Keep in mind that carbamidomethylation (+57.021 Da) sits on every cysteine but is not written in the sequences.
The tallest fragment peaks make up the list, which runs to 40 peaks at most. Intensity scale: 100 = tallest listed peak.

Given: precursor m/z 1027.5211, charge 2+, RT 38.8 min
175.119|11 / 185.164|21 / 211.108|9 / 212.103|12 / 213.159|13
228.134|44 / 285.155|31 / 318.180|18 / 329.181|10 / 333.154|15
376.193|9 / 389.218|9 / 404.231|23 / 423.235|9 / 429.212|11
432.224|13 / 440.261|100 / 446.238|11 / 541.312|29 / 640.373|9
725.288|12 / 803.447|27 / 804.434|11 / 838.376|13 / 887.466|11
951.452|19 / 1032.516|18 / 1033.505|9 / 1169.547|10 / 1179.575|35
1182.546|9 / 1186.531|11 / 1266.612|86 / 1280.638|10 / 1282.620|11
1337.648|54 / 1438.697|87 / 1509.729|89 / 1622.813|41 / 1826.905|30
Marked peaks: 175.119 y1 +R, 440.261 y4 +PPA, 541.312 y5 +T, 640.373 y6 +V, 803.447 y7 +Y, 1032.516 y9 +ND, 1179.575 y10 +F, 1266.612 y11 +S, 1337.648 y12 +A, 1438.697 y13 +T, 1509.729 y14 +A, 1622.813 y15 +L, 1826.905 y17 +GF, 228.134 b2 +VQ, 285.155 b3 +G, 432.224 b4 +F, 423.235 y4-NH3, 211.108 b2-NH3, 404.231 a4, 318.180 internal-GFL, 333.154 internal-QGF, 389.218 internal-GFLA, 446.238 internal-QGFL
Shortlist:
#1 VQGFLATASFNDYVTPPAR, 99%
Error: +0.4 ppm
Bonds covered: 14 of 18
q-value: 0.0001
Observed mass: 2053.028 Da
Residues the ladder does not order: V1-Q2, N11-D12, P16-A18

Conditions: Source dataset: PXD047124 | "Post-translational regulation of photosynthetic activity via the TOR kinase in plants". The sample originates from Nicotiana benthamiana. Sample conditions: material: leaf; treatment: biotin labelling; extract: streptavidin enrichment of biotinylated proteins. The protease used was trypsin. Instrument: Q Exactive, HCD.